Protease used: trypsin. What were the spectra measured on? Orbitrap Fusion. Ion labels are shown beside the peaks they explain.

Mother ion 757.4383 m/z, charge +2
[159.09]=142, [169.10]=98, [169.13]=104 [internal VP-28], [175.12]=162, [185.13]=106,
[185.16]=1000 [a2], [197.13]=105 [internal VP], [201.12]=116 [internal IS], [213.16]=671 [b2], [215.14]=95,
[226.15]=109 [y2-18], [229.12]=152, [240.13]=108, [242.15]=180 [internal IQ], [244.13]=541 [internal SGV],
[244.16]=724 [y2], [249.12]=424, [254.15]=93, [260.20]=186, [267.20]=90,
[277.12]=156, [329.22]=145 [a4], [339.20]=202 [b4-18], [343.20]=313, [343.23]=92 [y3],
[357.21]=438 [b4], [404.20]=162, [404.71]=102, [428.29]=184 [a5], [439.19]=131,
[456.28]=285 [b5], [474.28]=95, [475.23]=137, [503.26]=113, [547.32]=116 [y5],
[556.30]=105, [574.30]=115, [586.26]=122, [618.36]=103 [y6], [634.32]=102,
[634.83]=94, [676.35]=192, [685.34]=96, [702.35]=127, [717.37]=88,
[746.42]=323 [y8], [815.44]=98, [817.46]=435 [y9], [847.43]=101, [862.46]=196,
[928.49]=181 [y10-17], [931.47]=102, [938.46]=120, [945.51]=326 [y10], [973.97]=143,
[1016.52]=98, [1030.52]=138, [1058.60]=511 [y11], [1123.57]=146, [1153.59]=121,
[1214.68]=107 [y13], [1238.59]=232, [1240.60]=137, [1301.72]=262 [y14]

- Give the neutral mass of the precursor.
  Result 1512.862 Da; calc: (m/z − 1.00728) × 2.

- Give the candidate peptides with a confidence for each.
  #1 VISGVIQAGAAGFVPK | 99%